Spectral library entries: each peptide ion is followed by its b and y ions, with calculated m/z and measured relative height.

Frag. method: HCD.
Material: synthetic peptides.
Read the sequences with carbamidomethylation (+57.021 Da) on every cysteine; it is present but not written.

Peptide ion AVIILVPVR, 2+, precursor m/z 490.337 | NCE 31
[171.113,49] "b2",
[175.119,19] "y1",
[274.187,1] "y2",
[284.197,33] "b3",
[292.200,1] "y5^2",
[371.240,28] "y3",
[397.281,15] "b4",
[405.284,1] "y7^2",
[470.309,46] "y4",
[510.365,2] "b5",
[583.393,100] "y5",
[609.433,1] "b6",
[696.477,60] "y6",
[809.561,23] "y7"

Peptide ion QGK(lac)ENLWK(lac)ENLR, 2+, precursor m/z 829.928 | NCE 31
[175.119,89] "y1",
[186.087,8] "b2",
[288.203,100] "y2",
[386.203,20] "b3",
[402.246,13] "y3",
[515.246,9] "b4",
[531.289,35] "y4",
[564.788,3] "b8^2",
[629.289,6] "b5",
[731.405,62] "y5",
[737.388,1] "y10^2",
[742.373,3] "b6",
[917.484,46] "y6",
[928.452,12] "b7",
[1030.568,31] "y7",
[1144.611,29] "y8",
[1257.611,1] "b9",
[1273.654,21] "y9",
[1473.770,4] "y10",
[1530.791,3] "y11"

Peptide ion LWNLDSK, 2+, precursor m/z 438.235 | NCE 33
[147.113,21] "y1",
[234.145,43] "y2",
[300.171,22] "b2",
[349.172,21] "y3",
[414.214,3] "b3",
[462.256,13] "y4",
[576.299,100] "y5",
[642.325,8] "b5",
[762.378,37] "y6"

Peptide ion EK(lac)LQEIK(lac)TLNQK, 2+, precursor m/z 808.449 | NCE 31
[147.113,17] "y1",
[275.171,12] "y2",
[330.166,100] "b2",
[389.214,56] "y3",
[402.235,1] "y6^2",
[407.221,1] "b6^2",
[443.250,38] "b3",
[458.777,3] "y7^2",
[502.298,28] "y4",
[571.309,12] "b4",
[587.327,3] "y9^2",
[603.346,60] "y5",
[643.869,2] "y10^2",
[700.351,12] "b5",
[743.927,1] "y11^2",
[803.462,64] "y6",
[813.435,6] "b6",
[916.546,45] "y7",
[1013.551,1] "b7",
[1045.589,51] "y8",
[1173.647,45] "y9",
[1286.731,47] "y10",
[1469.785,1] "b11"

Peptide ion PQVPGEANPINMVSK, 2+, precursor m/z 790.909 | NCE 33
[147.113,3] "y1",
[226.119,100] "b2",
[234.145,5] "y2",
[325.187,33] "b3",
[333.213,2] "y3",
[422.240,1] "b4",
[464.254,1] "y4",
[578.297,4] "y5",
[608.304,1] "b6",
[628.819,7] "y12^2",
[678.353,3] "y13^2",
[679.341,6] "b7",
[788.433,16] "y7",
[793.384,7] "b8",
[902.476,4] "y8",
[973.514,4] "y9",
[1003.521,1] "b10",
[1102.556,1] "y10",
[1117.564,1] "b11",
[1159.578,5] "y11",
[1248.604,1] "b12",
[1256.630,48] "y12",
[1355.699,5] "y13"

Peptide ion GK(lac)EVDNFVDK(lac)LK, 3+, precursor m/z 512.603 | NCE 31
[147.113,25] "y1",
[258.145,68] "b2",
[260.197,18] "y2",
[301.145,2] "b5^2",
[337.708,2] "y5^2",
[358.167,6] "b6^2",
[387.187,27] "b3",
[460.313,30] "y3",
[486.256,17] "b4",
[575.340,100] "y4",
[601.283,7] "b5",
[638.806,1] "b10^2",
[674.408,52] "y5",
[715.326,11] "b6",
[821.477,7] "y6",
[862.394,6] "b7",
[1050.547,1] "y8"

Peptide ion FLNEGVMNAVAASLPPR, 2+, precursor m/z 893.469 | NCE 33
[175.119,27] "y1",
[261.160,23] "b2",
[272.172,6] "y2",
[369.224,83] "y3",
[375.203,20] "b3",
[482.309,12] "y4",
[504.245,6] "b4",
[561.267,6] "b5",
[569.341,16] "y5",
[640.378,22] "y6",
[660.335,4] "b6",
[711.415,51] "y7",
[810.483,35] "y8",
[881.520,33] "y9",
[995.563,56] "y10",
[1126.604,100] "y11",
[1225.672,25] "y12",
[1282.694,55] "y13",
[1411.736,19] "y14",
[1525.779,16] "y15"

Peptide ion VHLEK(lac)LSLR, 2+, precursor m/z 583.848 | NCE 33
[175.119,33] "y1",
[237.135,58] "b2",
[288.203,3] "y2",
[350.219,16] "b3",
[375.235,2] "y3",
[479.261,3] "b4",
[488.319,4] "y4",
[534.314,57] "y8^2",
[688.435,13] "y5",
[817.478,44] "y6",
[930.562,100] "y7",
[1067.621,4] "y8"

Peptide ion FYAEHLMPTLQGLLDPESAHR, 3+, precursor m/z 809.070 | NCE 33
[175.119,9] "y1",
[311.139,3] "b2",
[312.178,2] "y2",
[348.675,19] "y6^2",
[383.215,2] "y3",
[406.188,3] "y7^2",
[470.247,12] "y4",
[495.231,1] "b8^2",
[545.755,1] "b9^2",
[599.290,5] "y5",
[648.278,6] "b5",
[694.837,7] "b12^2",
[696.342,100] "y6",
[761.362,19] "b6",
[811.369,24] "y7",
[892.402,32] "b7",
[924.453,22] "y8",
[1037.537,4] "y9",
[1090.503,9] "b9",
[1094.559,19] "y10",
[1203.587,6] "b10",
[1222.617,5] "y11",
[1331.645,4] "b11",
[1388.667,9] "b12",
[1501.751,3] "b13",
[1729.862,2] "b15"

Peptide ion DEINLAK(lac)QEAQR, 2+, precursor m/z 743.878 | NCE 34
[175.119,37] "y1",
[245.077,55] "b2",
[303.178,9] "y2",
[358.161,12] "b3",
[374.215,19] "y3",
[472.204,14] "b4",
[503.257,14] "y4",
[585.288,10] "b5",
[631.316,32] "y5",
[831.432,53] "y6",
[902.469,100] "y7",
[1015.553,30] "y8",
[1129.596,59] "y9",
[1242.680,9] "y10"

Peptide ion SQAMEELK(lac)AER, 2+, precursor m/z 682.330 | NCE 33
[175.119,26] "y1",
[216.098,72] "b2",
[287.135,43] "b3",
[304.162,10] "y2",
[375.199,19] "y3",
[418.175,1] "b4",
[539.266,1] "y8^2",
[547.218,1] "b5",
[575.315,18] "y4",
[688.399,22] "y5",
[817.441,33] "y6",
[946.484,59] "y7",
[1060.498,2] "b9",
[1077.525,61] "y8",
[1148.562,100] "y9"